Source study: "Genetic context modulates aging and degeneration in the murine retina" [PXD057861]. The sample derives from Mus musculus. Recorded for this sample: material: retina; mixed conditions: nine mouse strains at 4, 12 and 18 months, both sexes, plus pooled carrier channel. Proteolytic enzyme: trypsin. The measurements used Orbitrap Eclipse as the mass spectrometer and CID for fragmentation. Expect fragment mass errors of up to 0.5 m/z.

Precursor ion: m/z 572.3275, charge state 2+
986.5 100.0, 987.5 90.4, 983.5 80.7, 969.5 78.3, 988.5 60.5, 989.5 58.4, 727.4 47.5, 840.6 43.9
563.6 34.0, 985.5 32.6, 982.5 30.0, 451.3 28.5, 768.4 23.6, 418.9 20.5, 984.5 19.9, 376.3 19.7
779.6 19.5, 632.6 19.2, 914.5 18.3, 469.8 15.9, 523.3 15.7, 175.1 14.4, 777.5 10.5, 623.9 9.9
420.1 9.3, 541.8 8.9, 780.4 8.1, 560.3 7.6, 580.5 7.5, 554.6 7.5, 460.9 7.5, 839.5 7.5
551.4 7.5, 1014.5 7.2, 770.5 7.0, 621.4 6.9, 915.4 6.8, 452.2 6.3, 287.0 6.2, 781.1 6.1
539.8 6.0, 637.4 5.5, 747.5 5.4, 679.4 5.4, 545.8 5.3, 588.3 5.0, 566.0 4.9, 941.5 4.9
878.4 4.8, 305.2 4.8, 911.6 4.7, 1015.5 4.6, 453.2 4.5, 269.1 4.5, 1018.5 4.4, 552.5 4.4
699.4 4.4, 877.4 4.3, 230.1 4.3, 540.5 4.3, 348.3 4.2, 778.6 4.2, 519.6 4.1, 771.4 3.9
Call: [+304.2071]-AFGFIER (99%)
Modified residues: a TMTpro tag on the N-terminus
Calculated monoisotopic mass: 1142.6409 Da
Precursor mass error: -0.4 ppm
Cleavages seen: 6 of 6
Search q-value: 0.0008
Protein: Cold shock domain-containing protein E1 (Csde1, Q91W50)
Position in protein: 196-202
Measured neutral mass: 1142.640 Da
Order not shown by the fragments: none
Interpreted peaks: 175.1 y1 | 348.3 a1 | 376.3 b1 | 523.3 b2 | 563.6 precursor-H2O^2+ | 580.5 b3 | 621.4 y5 | 699.4 a4 | 727.4 b4 | 768.4 y6 | 840.6 b5 | 969.5 b6